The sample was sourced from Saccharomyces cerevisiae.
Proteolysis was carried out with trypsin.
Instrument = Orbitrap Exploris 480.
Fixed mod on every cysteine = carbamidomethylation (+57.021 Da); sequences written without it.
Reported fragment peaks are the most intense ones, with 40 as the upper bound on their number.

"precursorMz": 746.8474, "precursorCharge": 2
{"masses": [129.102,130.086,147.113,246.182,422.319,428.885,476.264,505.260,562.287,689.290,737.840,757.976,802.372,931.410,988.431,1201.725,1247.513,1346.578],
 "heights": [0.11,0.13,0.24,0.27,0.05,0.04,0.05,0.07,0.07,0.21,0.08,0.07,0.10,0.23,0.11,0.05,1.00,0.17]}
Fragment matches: y1 +K (147.11); y2 +V (246.18); y5 +SGD (505.26); y6 +G (562.29); b7 (689.29); b8 +I (802.37); b9 +E (931.41); b10 +G (988.43); b13 +SGD (1247.51); b14 +V (1346.58); y1-H2O (129.10); y1-NH3 (130.09); parent-H2O^2 (737.84)
Sequence: GSSARDDIEGSGDVK [90%]
Mods: none
Calculated monoisotopic mass: 1491.6801 Da
Mass error: +0.1 ppm
Bonds covered: 6 of 14
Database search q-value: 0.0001